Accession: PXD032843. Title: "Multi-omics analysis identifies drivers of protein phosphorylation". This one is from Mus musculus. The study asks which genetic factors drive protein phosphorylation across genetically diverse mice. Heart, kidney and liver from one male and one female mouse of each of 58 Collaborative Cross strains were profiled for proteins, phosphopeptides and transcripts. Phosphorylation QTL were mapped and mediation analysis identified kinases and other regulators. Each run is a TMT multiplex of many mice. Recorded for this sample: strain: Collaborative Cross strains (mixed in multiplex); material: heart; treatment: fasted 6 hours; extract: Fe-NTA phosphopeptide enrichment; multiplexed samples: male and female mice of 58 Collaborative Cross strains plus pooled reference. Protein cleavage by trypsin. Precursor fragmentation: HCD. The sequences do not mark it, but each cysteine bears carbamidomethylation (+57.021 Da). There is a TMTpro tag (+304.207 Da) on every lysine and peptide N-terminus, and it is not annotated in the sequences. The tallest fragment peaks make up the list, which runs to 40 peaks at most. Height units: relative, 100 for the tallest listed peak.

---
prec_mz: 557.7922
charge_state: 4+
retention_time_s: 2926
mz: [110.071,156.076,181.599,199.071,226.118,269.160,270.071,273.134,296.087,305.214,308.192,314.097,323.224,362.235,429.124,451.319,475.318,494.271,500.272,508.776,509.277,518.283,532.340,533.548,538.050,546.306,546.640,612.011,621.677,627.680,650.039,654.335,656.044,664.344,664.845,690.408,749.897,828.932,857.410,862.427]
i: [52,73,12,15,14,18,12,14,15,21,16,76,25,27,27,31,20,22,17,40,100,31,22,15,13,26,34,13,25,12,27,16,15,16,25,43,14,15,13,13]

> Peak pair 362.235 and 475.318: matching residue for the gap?
The gap comes to 113.083. The residue that fits is leucine or isoleucine (L/I), residue mass 113.084.

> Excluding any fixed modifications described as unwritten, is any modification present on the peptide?
Yes, list phosphorylation on S13.

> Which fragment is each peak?
- 156.076: y1 +H
- 269.160: y2 +L
- 494.271: y4 +PQ
- 362.235: b1 +G
- 475.318: b2 +L
- 532.340: b3 +G
- 690.408: b5 +TG
- 664.344: y11-H3PO4^2+
- 110.071: imm. H
- 305.214: cleaved tag
- 664.845: y11-H3PO4^2+ isotope

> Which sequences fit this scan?
GLGTGLPERPRES[Phospho]PQLH - high, 99%

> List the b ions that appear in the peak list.
b1, b2, b3 and b5.

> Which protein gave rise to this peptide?
Junctophilin-2 (Jph2, Q9ET78), residues 450 to 466.

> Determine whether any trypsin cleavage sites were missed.
Cleavage did not occur after R11; the total is 1.

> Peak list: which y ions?
y1, y2 and y4.